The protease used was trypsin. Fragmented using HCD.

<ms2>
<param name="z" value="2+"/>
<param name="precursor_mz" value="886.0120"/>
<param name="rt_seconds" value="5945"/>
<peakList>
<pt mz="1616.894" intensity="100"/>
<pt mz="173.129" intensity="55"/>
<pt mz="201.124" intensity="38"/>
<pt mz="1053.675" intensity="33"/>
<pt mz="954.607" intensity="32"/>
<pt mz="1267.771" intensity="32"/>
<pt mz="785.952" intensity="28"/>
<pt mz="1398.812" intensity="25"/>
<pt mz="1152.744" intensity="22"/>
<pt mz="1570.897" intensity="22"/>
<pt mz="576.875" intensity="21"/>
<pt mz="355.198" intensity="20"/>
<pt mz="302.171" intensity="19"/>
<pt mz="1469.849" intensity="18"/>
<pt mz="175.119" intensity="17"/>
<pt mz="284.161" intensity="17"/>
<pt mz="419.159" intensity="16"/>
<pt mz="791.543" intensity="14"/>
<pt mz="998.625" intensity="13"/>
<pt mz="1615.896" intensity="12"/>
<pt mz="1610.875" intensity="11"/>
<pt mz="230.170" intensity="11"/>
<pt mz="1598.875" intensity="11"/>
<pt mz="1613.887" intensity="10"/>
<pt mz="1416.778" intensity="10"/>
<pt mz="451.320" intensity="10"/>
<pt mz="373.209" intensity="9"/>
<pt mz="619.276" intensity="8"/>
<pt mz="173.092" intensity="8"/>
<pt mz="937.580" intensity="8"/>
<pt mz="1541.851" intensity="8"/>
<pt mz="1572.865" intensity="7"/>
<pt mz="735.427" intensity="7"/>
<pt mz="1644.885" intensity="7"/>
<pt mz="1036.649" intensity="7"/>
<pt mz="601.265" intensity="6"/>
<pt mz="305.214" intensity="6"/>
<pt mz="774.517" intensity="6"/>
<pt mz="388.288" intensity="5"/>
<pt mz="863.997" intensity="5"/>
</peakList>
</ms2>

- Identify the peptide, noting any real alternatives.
  TVTAMDVVYALK(tmtpro)R
Conf.: 0.99
Other possibilities: nothing close

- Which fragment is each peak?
  173.092: internal-TA, 173.129: a2, 175.119: y1, 201.124: b2, 284.161: b3-H2O, 302.171: b3, 305.214: cleaved tag, 355.198: b4-H2O, 373.209: b4, 419.159: internal-TAMD, 576.875: y7(2+), 601.265: b6-H2O, 619.276: b6, 735.427: y10(2+), 774.517: y4-NH3, 785.952: y11(2+), 791.543: y4, 937.580: y5-NH3, 954.607: y5, 1036.649: y6-NH3, 1053.675: y6, 1152.744: y7, 1267.771: y8, 1398.812: y9, 1469.849: y10, 1570.897: y11

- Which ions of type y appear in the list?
  y1, y4, y5, y6, y7, y8, y9, y10 and y11.

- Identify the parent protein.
  Histone H4 (H4C1, P62805, Homo sapiens), residues 81 to 93.